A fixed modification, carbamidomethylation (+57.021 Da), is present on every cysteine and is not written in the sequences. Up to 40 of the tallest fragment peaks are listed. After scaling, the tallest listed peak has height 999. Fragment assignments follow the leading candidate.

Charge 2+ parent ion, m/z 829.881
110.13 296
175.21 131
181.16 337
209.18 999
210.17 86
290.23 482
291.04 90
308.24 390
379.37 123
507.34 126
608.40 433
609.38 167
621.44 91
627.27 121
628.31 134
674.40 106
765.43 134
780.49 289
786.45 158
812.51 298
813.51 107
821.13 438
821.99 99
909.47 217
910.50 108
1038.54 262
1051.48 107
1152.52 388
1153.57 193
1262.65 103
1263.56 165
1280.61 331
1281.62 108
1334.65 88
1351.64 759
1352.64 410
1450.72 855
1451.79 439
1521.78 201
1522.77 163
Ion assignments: [(175.21, "y1"), (608.40, "y5"), (780.49, "y7"), (909.47, "y8"), (1038.54, "y9"), (1152.52, "y10"), (1280.61, "y11"), (1351.64, "y12"), (1450.72, "y13"), (1521.78, "y14"), (209.18, "b2"), (308.24, "b3"), (379.37, "b4"), (507.34, "b5"), (621.44, "b6"), (1051.48, "b10"), (1262.65, "y11-H2O"), (1263.56, "y11-NH3"), (1334.65, "y12-NH3"), (290.23, "b3-H2O"), (181.16, "a2"), (821.13, "p-H2O++"), (609.38, "y5 iso1"), (910.50, "y8 iso1"), (1153.57, "y10 iso1"), (1281.62, "y11 iso1"), (1352.64, "y12 iso1"), (1451.79, "y13 iso1"), (1522.77, "y14 iso1")]
Putative peptide: HAVAQNEEGDAAYQR
Reliability: confident
Alternative assignments: none in contention
Mods: none; Backbone bonds with an ion: 10 of 14; Organism: Homo sapiens; Observed mass: 1657.747 Da

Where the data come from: The biological material was derived from Homo sapiens. Proteolysis: trypsin. Measured on Orbitrap Fusion (HCD). Fragment masses are of low resolution, good to about 0.5 m/z.